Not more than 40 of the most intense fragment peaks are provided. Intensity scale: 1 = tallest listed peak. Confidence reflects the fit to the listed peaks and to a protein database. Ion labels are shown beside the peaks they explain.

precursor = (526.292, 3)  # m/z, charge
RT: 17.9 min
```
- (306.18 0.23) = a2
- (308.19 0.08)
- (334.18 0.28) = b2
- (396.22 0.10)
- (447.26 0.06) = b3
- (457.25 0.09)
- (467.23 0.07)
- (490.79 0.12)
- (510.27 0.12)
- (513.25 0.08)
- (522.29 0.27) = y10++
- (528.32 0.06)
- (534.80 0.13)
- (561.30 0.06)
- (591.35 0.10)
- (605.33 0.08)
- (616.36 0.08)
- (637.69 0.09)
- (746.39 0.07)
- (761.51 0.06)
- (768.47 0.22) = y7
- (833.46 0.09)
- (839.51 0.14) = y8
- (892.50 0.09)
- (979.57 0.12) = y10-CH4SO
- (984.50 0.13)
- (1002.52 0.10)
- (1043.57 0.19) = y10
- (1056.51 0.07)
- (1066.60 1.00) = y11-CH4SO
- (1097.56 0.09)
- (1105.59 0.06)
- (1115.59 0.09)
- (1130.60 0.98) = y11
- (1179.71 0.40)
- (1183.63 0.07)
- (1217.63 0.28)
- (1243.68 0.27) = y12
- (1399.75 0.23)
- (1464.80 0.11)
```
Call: (+57.02)-IYISGM(+15.99)APRPSLAK
Conf.: outside chance
Next best: -

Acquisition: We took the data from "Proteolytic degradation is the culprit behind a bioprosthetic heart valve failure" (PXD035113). The specimen is from Homo sapiens. Protein cleavage by trypsin. Which instrument? maXis.